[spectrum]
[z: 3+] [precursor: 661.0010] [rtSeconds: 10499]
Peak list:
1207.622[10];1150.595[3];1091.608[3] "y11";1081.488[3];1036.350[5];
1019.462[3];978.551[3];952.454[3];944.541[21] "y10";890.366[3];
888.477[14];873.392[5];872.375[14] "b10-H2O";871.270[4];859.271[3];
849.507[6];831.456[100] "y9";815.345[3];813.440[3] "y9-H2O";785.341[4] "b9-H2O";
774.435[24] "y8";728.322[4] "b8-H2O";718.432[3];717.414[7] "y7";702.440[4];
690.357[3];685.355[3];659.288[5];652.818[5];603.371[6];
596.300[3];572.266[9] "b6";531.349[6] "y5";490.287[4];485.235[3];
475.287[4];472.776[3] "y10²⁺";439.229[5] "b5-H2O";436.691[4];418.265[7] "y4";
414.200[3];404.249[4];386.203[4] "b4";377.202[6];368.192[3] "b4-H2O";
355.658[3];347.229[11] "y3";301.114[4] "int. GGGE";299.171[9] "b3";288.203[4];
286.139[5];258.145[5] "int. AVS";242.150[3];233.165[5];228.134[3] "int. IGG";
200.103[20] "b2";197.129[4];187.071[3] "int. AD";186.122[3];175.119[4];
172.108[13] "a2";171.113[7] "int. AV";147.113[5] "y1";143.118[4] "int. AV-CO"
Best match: (cam)-AAVSADSSGSFIGGGELASLK [more likely than not, 70%] / none of these [less likely, 30%]

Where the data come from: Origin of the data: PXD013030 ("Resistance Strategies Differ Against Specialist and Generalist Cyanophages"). Experimental condition: organism: Synechococcus; treatment: cyanophage infection. Protein cleavage by trypsin. Instrument: Q Exactive (fragmentation by HCD).